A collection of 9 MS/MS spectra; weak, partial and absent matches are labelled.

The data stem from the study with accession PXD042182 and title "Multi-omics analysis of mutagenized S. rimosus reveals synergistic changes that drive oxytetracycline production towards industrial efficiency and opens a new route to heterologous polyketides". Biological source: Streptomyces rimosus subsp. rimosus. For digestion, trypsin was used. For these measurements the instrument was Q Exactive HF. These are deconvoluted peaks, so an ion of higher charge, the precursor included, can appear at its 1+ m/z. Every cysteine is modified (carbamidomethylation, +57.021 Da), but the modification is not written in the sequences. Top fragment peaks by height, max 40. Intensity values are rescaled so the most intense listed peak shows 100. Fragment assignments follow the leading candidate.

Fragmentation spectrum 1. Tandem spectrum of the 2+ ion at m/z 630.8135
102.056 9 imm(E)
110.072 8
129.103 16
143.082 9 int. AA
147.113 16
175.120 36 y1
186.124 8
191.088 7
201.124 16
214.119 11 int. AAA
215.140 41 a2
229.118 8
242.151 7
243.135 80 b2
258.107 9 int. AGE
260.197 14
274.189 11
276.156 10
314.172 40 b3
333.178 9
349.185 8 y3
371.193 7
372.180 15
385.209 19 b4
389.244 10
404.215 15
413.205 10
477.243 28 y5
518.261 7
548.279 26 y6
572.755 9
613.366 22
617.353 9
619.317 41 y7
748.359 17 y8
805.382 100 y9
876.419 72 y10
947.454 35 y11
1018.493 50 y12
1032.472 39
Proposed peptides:
1. LEAAAGEAAGASSR 99%
Molecular formula: C50H85N17O21; Observed mass: 1259.612 Da

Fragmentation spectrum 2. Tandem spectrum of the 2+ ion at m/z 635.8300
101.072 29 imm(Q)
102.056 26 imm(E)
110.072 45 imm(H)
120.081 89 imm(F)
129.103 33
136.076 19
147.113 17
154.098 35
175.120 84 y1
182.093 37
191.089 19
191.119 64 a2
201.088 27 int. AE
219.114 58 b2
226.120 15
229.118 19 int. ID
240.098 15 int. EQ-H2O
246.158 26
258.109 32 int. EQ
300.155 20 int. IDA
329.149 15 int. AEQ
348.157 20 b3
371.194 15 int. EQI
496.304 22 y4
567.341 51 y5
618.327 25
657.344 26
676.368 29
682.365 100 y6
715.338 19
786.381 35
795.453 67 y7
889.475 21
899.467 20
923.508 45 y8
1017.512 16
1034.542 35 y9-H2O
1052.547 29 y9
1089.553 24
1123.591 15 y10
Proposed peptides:
1. FAEQIDAHALR 99%
Molecular formula: C56H87N17O17; Observed mass: 1269.645 Da

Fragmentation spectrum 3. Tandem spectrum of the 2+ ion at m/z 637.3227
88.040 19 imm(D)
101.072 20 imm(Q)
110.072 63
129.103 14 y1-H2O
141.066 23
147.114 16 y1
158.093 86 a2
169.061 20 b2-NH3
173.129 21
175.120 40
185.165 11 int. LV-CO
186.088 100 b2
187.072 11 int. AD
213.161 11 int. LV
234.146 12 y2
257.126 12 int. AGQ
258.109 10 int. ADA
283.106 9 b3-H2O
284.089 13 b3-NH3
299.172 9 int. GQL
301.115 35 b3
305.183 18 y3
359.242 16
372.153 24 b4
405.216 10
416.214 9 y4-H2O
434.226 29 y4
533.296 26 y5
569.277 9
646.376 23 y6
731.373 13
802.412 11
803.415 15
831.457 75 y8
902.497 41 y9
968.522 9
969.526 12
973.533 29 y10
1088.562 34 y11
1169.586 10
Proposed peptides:
1. NADAAGQLVEASK 99%
Molecular formula: C52H88N16O21; Observed mass: 1272.631 Da

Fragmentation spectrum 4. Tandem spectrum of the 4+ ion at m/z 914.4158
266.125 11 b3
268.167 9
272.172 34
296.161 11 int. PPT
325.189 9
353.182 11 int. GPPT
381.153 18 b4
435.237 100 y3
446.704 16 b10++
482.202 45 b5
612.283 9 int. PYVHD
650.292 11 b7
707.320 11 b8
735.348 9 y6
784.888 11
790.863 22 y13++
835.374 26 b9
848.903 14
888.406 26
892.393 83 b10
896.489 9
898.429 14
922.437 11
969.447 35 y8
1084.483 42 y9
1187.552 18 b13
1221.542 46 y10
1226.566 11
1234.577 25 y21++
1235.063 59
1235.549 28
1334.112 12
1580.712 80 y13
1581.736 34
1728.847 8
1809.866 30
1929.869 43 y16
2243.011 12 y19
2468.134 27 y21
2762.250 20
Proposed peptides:
1. GAHDTPAGQGPPTPQGQQPHDPYVHDAYANDPYR 90%
Molecular formula: C159H224N48O53; Observed mass: 3653.634 Da

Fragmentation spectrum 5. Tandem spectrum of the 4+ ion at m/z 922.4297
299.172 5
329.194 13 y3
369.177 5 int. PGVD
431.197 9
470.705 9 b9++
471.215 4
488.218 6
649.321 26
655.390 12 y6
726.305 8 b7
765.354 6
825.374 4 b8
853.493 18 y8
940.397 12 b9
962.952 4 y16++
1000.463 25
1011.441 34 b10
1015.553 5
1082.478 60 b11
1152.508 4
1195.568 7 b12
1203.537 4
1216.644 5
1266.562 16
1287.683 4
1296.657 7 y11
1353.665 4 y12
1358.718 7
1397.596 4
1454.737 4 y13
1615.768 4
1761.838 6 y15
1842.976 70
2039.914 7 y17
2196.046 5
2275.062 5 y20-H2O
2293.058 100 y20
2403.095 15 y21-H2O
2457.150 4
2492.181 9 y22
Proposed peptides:
1. STHAEAEVDAALAQPGVDYFCTGPCWPTPTKPGR 99%
Molecular formula: C161H240N44O52S2; Observed mass: 3685.690 Da

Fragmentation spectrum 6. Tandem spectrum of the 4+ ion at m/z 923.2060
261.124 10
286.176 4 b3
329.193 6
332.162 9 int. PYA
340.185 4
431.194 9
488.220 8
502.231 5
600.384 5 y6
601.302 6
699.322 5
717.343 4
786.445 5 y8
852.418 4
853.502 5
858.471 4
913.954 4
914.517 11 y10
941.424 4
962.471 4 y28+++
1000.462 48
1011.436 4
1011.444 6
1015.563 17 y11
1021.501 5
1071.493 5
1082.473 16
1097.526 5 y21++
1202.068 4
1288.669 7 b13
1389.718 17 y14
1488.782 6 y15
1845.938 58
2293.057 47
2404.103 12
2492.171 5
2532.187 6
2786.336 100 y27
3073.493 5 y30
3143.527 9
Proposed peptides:
1. TALPYASTVPGVMHACGHDVHVTCLTGAADLLAAGR 90%
Molecular formula: C158H253N47O49S3; Observed mass: 3688.795 Da

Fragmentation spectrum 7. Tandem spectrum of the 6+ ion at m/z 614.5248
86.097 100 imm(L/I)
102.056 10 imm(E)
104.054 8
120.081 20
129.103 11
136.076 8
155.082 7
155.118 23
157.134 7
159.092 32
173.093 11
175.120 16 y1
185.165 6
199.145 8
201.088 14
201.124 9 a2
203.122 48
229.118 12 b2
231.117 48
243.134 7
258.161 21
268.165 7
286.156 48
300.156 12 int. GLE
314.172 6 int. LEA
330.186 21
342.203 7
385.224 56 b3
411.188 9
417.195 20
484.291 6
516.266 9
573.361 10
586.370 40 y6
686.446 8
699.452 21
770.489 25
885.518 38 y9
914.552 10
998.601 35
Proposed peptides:
1. LDRHQSALVAALVNTRGLTELIVLNVGLEAGIIGR 60%
2. something unlisted 40%
Observed mass: 3681.105 Da

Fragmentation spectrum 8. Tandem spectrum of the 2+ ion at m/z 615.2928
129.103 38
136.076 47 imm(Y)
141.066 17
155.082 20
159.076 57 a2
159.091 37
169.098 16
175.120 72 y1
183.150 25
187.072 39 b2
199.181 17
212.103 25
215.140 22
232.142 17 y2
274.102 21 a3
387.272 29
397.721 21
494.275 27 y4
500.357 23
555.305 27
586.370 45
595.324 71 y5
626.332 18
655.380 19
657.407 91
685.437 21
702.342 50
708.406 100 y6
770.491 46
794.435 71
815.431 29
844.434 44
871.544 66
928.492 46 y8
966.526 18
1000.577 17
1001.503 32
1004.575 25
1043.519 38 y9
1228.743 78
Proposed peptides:
1. DADGYLTYVGR 99%
Molecular formula: C54H80N14O19; Observed mass: 1228.571 Da

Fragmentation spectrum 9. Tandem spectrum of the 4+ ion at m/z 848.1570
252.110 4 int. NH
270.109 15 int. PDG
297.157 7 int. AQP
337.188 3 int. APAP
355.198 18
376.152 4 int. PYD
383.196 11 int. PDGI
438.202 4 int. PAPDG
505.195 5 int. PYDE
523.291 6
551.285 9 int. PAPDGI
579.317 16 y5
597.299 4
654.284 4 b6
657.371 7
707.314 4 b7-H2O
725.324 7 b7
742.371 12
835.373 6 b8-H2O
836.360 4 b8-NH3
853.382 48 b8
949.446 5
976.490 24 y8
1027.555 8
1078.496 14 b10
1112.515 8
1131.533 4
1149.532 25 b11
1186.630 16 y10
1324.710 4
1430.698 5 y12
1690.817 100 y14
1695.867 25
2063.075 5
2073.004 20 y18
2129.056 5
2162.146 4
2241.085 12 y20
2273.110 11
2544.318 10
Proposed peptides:
1. TAENHTAQPQAPAPDGIPYDEPLPHYPFSTK 90%
Molecular formula: C153H221N39O49; Observed mass: 3388.599 Da